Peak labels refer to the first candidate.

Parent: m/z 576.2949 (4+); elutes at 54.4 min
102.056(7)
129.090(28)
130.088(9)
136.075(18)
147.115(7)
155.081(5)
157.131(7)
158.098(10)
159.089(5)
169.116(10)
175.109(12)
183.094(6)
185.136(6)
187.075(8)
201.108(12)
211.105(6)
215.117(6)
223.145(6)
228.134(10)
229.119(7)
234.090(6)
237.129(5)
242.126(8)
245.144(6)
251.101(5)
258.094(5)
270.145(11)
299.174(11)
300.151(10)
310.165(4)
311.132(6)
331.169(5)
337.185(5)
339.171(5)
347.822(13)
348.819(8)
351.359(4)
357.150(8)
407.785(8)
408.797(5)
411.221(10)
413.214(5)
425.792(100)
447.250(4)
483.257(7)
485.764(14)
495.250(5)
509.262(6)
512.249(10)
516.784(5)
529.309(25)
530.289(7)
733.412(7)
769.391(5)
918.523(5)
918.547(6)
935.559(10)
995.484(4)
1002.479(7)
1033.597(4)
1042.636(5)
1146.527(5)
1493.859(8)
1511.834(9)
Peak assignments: 102.056 is imm E, 136.075 is imm Y, 311.132 is b4-H2O, 495.250 is b6-H2O, 516.784 is y9-H2O²⁺, 529.309 is y5, 918.523 is y8-NH3, 935.559 is y8, 1511.834 is y13
Interpretation: GAEAALDYGEKFDHIRPASVR
Confidence in the match: 60%
Observed mass: 2301.150 Da

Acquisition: The sample derives from Corynebacterium glutamicum ATCC 13032. The protease here was trypsin. MS/MS acquired on TripleTOF 6600.